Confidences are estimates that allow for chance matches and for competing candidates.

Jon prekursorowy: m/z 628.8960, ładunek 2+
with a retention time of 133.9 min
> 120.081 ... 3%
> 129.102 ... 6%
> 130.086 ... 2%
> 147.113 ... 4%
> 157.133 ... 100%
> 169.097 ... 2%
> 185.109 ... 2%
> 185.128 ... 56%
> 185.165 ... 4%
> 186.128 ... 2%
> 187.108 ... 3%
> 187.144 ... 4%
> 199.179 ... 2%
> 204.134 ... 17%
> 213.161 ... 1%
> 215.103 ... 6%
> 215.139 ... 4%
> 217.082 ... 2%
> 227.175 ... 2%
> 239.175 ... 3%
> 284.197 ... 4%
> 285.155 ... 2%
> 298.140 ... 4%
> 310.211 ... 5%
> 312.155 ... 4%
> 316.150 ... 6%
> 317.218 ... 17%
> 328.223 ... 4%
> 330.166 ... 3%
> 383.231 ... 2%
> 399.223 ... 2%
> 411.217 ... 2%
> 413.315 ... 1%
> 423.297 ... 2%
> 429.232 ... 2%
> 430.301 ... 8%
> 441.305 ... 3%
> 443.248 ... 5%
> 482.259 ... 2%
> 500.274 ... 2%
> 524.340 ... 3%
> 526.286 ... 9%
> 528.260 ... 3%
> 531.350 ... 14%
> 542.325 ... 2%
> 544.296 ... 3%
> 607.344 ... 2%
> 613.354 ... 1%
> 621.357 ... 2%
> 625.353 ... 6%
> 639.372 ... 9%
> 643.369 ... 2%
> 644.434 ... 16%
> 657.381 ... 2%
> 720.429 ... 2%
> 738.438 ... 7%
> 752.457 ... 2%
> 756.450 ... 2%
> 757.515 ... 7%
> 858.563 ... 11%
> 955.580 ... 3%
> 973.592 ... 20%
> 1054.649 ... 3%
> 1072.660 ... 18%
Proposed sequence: AIVDTLLTIIGK (near certain, 99%)
Backbone bonds with an ion: 10 of 11
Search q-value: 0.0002
Protein match: Coatomer subunit gamma (PANT1444_LOCUS10845, A0A7S0ENX7)
Position in protein: 446-457
Peak labels: y1 at 147.113, y2 at 204.134, y3 at 317.218, y4 at 430.301, y5 at 531.350, y6 at 644.434, y7 at 757.515, y8 at 858.563, y9 at 973.592, y10 at 1072.660, b2 at 185.128, b3 at 284.197, b4 at 399.223, b5 at 500.274, b6 at 613.354, y1-H2O at 129.102, y1-NH3 at 130.086, y2-NH3 at 187.108, y9-H2O at 955.580, y10-H2O at 1054.649, b5-H2O at 482.259, a2 at 157.133, internal IV-CO at 185.165, internal TL-CO at 187.144, internal LL-CO at 199.179, internal IV at 213.161, internal VD at 215.103, internal TL at 215.139, internal DT at 217.082, internal LL at 227.175, internal VDT-H2O at 298.140, internal TLL-H2O at 310.211, internal DTL-H2O at 312.155, internal VDT at 316.150, internal TLL at 328.223, internal DTL at 330.166, internal IVDT at 429.232, internal LLTI at 441.305, internal DTLL at 443.248

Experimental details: Recorded for this sample: method: Q Exactive HF. Digestion: trypsin. Acquired with HCD fragmentation.